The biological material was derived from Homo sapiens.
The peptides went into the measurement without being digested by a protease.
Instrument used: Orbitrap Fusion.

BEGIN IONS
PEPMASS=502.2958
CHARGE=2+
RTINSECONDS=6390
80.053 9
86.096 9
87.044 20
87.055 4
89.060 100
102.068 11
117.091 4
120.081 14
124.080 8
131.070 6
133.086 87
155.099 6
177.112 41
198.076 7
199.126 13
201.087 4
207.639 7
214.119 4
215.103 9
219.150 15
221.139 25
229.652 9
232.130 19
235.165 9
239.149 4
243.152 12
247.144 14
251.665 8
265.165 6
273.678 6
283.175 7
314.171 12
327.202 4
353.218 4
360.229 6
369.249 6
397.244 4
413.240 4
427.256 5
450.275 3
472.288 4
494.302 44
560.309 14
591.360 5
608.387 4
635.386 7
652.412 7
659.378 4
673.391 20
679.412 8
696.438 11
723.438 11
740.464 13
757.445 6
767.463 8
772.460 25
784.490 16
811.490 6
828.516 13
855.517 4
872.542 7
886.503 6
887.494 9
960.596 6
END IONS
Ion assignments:
- L/I immonium, 86.10
- N immonium, 87.06
- F immonium, 120.08
- y2-H2O, 214.12
- y2-NH3, 215.10
- a2, 219.15
- y2, 232.13
- b2, 247.14
- y3-NH3, 314.17
- internal LVN, 327.20
- b3, 360.23
- internal VIAE, 413.24
- y4-NH3, 427.26
- b5, 560.31
- b6, 673.39
- y7, 757.45
- b7, 772.46
- b8, 886.50
Proposed peptides:
1. FVIAELVNV (0.99)
Modifications: none
Molecular formula: C48H78N10O13
Monoisotopic mass: 1002.5750 Da
Bond coverage: 6 of 8
Protein: General transcription factor IIH subunit 5 (GTF2H5, Q6ZYL4)
Residues: 44-52
Precursor neutral mass: 1002.577 Da